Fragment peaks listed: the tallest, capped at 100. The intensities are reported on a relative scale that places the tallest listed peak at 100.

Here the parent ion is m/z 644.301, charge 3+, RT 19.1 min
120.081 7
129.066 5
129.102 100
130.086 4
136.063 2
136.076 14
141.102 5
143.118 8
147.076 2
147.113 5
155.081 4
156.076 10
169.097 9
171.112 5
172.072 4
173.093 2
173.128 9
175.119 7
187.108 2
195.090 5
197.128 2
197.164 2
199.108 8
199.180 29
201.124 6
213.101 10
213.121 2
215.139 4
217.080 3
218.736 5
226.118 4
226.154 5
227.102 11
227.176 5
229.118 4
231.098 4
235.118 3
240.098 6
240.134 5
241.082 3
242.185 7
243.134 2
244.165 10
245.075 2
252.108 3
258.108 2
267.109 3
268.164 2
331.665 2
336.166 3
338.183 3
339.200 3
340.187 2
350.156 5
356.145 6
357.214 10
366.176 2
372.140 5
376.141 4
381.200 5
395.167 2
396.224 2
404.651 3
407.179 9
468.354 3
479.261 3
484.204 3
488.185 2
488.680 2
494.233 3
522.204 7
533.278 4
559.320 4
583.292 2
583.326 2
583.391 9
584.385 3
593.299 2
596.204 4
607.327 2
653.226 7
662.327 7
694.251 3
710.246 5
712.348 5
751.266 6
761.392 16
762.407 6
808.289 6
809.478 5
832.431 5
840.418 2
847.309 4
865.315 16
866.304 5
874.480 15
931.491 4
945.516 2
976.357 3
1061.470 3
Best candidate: LIKLDPEEQGGGGDDGHGH - 0.99
Explained intensity: 26% | Backbone bonds with an ion: 12 of 18 | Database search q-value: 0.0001
Peak identities: 156.076 is y1; 172.072 is internal GGG; 199.180 is a2; 213.101 is y2; 227.176 is b2; 252.108 is internal GHG; 350.156 is y3; 356.145 is internal PEE; 357.214 is internal KLD; 376.141 is y8++; 404.651 is y9++; 407.179 is y4; 468.354 is b4; 484.204 is internal PEEQ; 488.185 is y11-H2O++; 488.680 is y11-NH3++; 522.204 is y5; 694.251 is y7; 751.266 is y8; 808.289 is y9; 809.478 is b7; 847.309 is y10-H2O; 865.315 is y10; 976.357 is y11-NH3

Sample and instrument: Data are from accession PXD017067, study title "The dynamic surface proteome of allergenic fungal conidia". Experimental condition: organism: Alternaria alternata; material: resting conidia. Proteins were digested with trypsin. Tandem mass spectra were obtained on Q Exactive.